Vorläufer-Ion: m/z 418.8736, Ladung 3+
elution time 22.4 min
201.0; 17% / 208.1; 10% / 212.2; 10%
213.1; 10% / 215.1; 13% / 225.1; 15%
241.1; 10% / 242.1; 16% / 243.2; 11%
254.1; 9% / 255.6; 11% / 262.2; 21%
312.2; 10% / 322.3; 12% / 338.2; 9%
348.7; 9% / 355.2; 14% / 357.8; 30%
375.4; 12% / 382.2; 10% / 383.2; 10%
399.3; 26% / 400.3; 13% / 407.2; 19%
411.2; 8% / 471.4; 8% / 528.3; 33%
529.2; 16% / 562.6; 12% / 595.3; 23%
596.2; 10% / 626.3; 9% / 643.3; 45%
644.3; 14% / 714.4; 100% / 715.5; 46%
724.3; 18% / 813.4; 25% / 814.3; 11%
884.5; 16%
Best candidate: LQEAVADEHSR
Match probability: 99%
Elemental formula: C51H83N17O20 | Monoisotopic mass: 1253.6000 Da | Stretches of unproven order: L1-Q2, S10-R11
Annotated peaks: b2 (242.1), y2 (262.2), y5++ (322.3), b7-H2O++ (355.2), y6++ (357.8), y3 (399.3), y7++ (407.2), y4 (528.3), y5-NH3 (626.3), y5 (643.3), y5 M+1 (644.3), y6 (714.4), y6 M+1 (715.5), y7 (813.4), y7 M+1 (814.3), y8 (884.5)

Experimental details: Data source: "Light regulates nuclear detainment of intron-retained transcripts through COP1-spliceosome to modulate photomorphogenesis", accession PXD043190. The analysed material came from Arabidopsis thaliana. Experimental condition: genotype: DCS6 overexpression (YFP tag); treatment: immunoprecipitation bait DCS6 (YFP tag). Proteolysis was carried out with trypsin. Mass spectrometer Orbitrap Fusion, fragmentation HCD. Expect fragment mass errors of up to 0.5 m/z.